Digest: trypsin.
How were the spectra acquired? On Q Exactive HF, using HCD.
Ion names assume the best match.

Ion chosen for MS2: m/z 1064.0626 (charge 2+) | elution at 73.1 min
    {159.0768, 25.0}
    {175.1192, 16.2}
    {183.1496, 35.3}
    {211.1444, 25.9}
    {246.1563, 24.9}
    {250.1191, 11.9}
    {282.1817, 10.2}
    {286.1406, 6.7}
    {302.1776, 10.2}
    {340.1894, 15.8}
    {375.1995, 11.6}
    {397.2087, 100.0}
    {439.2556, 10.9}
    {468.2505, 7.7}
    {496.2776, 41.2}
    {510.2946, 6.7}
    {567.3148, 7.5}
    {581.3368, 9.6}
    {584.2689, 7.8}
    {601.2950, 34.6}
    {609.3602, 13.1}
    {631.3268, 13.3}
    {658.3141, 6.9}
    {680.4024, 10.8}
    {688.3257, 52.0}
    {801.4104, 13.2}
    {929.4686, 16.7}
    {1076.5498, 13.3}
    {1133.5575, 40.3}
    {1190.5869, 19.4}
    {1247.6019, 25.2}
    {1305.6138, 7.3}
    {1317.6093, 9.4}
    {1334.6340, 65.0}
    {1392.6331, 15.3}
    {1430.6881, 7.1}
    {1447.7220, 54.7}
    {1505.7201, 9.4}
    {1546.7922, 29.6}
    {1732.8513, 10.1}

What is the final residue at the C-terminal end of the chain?
R (arginine).

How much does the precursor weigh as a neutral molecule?
2126.111 Da, which is the difference m/z − 1.00728 multiplied by 2.

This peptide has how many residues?
Peptide length = 19 residues.

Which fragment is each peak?
175.1192 → y1
183.1496 → LP-CO internal
211.1444 → LP internal
246.1563 → y2
282.1817 → b3
286.1406 → E(cam)V internal
375.1995 → y3
397.2087 → PLE(cam) internal
496.2776 → PLE(cam)V internal
510.2946 → LPLE(cam) internal
584.2689 → y5-NH3
601.2950 → y5
609.3602 → PLE(cam)VI internal
680.4024 → b6
688.3257 → y6
801.4104 → y7
929.4686 → y8
1133.5575 → y10
1247.6019 → y11
1317.6093 → y12-NH3
1334.6340 → y12
1430.6881 → y13-NH3
1447.7220 → y13
1546.7922 → y14
1732.8513 → y15

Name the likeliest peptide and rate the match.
{"ALPLE(cam)VISNGFQISPEEAR": "90%"}

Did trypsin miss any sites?
No, none.

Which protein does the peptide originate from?
12S seed storage protein CRC (CRC, Q96318), residues 477 to 495 (shared; other genes: 2).

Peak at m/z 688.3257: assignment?
The signal at m/z 688.3257 corresponds to y6, namely the last 6 residues (SPEEAR), charge 1+.